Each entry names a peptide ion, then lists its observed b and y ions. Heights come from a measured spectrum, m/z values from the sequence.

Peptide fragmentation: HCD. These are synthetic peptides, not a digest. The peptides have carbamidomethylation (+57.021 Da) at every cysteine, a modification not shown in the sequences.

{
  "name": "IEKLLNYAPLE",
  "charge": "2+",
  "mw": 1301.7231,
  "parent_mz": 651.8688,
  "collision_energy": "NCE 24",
  "peaks": [[148.06, 9, "y1"], [243.13, 6, "b2"], [261.14, 4, "y2"], [358.20, 100, "y3"], [371.23, 2, "b3"], [429.23, 25, "y4"], [473.27, 6, "b8²⁺"], [484.31, 5, "b4"], [521.80, 10, "b9²⁺"], [578.34, 5, "b10²⁺"], [592.30, 4, "y5"], [597.40, 15, "b5"], [706.34, 8, "y6"], [711.44, 5, "b6"], [819.42, 3, "y7"], [874.50, 17, "b7"], [932.51, 2, "y8"], [945.54, 66, "b8"], [1042.59, 3, "b9"], [1060.60, 9, "y9"], [1155.68, 9, "b10"], [1189.65, 3, "y10"]]
}

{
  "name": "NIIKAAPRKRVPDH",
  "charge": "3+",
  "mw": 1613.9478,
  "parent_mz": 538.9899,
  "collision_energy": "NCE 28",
  "peaks": [[156.08, 11, "y1"], [228.13, 23, "b2"], [341.22, 4, "b3"], [538.31, 3, "y9²⁺"], [573.83, 15, "y10²⁺"], [637.88, 40, "y11²⁺"], [694.42, 100, "y12²⁺"], [730.45, 22, "b13²⁺"], [750.96, 2, "y13²⁺"]]
}

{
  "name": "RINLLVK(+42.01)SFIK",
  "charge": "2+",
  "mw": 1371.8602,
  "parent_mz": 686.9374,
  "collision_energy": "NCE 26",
  "peaks": [[147.11, 61, "y1"], [260.20, 41, "y2"], [407.27, 13, "y3"], [440.29, 35, "b7²⁺"], [483.81, 26, "b8²⁺"], [494.30, 24, "y4"], [497.32, 3, "b4"], [557.34, 4, "b9²⁺"], [610.40, 19, "b5"], [613.88, 4, "b10²⁺"], [664.40, 20, "y5"], [709.47, 44, "b6"], [763.47, 11, "y6"], [879.58, 32, "b7"], [966.61, 35, "b8"], [989.64, 3, "y8"], [1113.68, 100, "b9"], [1226.76, 83, "b10"]]
}

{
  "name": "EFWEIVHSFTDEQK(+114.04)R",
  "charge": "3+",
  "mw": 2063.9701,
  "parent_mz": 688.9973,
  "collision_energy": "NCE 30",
  "peaks": [[175.12, 12, "y1"], [277.12, 18, "b2"], [337.68, 1, "y4²⁺"], [395.20, 3, "y5²⁺"], [417.26, 9, "y2"], [445.72, 7, "y6²⁺"], [463.20, 5, "b3"], [545.32, 21, "y3"], [562.77, 2, "y8²⁺"], [592.24, 4, "b4"], [631.30, 72, "y9²⁺"], [674.36, 23, "y4"], [680.83, 46, "y10²⁺"], [737.38, 53, "y11²⁺"], [789.38, 31, "y5"], [801.90, 88, "y12²⁺"], [890.43, 32, "y6"], [894.94, 100, "y13²⁺"], [968.47, 5, "y14²⁺"], [1028.48, 1, "b8"], [1037.50, 18, "y7"], [1124.53, 38, "y8"], [1261.59, 13, "y9"], [1360.66, 2, "y10"]]
}

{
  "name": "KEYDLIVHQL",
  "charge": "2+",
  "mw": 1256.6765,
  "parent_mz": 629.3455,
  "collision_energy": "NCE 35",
  "peaks": [[132.10, 8, "y1"], [258.14, 17, "b2"], [260.16, 28, "y2"], [397.22, 100, "y3"], [421.21, 13, "b3"], [496.29, 30, "y4"], [499.77, 14, "b8²⁺"], [536.24, 20, "b4"], [563.80, 14, "b9²⁺"], [609.37, 13, "y5"], [649.32, 24, "b5"], [722.46, 10, "y6"], [762.40, 34, "b6"], [837.48, 11, "y7"], [861.47, 46, "b7"], [998.53, 35, "b8"], [1000.55, 21, "y8"], [1129.59, 14, "y9"]]
}